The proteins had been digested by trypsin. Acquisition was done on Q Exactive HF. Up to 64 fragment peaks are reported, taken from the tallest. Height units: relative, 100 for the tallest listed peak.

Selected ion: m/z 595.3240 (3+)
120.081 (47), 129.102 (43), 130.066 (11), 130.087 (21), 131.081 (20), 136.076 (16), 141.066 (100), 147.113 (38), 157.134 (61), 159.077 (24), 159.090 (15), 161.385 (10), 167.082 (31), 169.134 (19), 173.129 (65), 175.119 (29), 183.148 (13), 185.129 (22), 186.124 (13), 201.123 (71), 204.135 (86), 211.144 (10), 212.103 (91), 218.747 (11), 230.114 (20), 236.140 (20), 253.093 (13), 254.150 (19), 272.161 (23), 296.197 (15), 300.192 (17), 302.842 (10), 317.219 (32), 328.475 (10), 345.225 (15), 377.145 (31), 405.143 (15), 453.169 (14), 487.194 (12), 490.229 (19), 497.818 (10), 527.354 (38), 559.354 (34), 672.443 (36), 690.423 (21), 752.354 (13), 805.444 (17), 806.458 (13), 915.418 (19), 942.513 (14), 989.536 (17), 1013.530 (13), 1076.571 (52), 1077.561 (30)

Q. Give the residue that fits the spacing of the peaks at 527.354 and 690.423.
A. The step is 163.069; tyrosine (Y) has residue mass 163.063 and matches it.

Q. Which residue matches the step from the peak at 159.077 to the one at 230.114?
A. Subtraction gives 71.037, which matches the residue mass of alanine (A) (71.037).

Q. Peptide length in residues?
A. The peptide is 17 residues long.

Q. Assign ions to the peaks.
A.
* 147.113 = y1 +K
* 204.135 = y2 +G
* 317.219 = y3 +L
* 527.354 = y5 +PL
* 690.423 = y6 +Y
* 805.444 = y7 +D
* 942.513 = y8 +H
* 1013.530 = y9 +A
* 159.077 = b2 +GT
* 230.114 = b3 +A
* 129.102 = y1-H2O
* 130.087 = y1-NH3
* 186.124 = y2-H2O
* 300.192 = y3-NH3
* 141.066 = b2-H2O
* 212.103 = b3-H2O
* 131.081 = a2
* 254.150 = internal AIS-H2O
* 272.161 = internal AIS
* 487.194 = internal AHDY
* 136.076 = immonium Y

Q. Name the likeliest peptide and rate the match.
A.
1. GTAISLVEAHDYPLLGK (secure)

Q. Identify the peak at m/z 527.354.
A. Ion: y5. m/z: 527.354. Corresponds to the last 5 residues (PLLGK), charge 1+.

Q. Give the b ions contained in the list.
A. b2 and b3.

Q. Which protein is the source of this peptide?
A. ATP-dependent RNA helicase SrmB (srmB, B4F056, Proteus mirabilis), residues 346 to 362.